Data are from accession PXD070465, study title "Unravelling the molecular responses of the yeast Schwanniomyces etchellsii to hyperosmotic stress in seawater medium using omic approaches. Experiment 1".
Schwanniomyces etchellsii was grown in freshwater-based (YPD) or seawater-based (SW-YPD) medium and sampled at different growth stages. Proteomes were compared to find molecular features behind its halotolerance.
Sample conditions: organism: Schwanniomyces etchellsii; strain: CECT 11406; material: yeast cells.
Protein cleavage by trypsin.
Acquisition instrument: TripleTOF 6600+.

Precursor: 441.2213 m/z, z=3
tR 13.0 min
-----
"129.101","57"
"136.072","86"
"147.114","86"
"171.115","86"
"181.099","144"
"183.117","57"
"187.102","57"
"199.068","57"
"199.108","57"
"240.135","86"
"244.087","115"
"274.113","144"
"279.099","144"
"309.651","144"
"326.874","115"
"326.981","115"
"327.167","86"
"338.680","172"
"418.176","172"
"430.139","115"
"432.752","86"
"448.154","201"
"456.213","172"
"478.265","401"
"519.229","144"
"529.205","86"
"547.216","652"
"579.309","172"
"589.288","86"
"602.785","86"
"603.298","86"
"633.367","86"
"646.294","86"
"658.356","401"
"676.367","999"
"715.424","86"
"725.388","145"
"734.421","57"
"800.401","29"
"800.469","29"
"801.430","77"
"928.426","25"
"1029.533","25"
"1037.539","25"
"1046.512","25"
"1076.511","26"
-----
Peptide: VTGC[Carbamidomethyl]EVPTPYAK
Reliability: 0.99
Modified residues: carbamidomethylation on C4; Formula: C58H92N14O19S; Calculated mass: 1320.6384 Da; Mass error: +2.8 ppm; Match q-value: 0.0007; Neutral mass: 1320.642 Da
Assigned peaks: y1-H2O at 129.10, y1 at 147.11, internal PT-H2O at 181.10, internal PT at 199.11, b3-H2O at 240.14, b4 at 418.18, y4 at 478.27, b5-H2O at 529.21, b5 at 547.22, y5 at 579.31, y11-H2O 2+ at 602.79, b6 at 646.29, y6-H2O at 658.36, y6 at 676.37, y9-H2O at 1046.51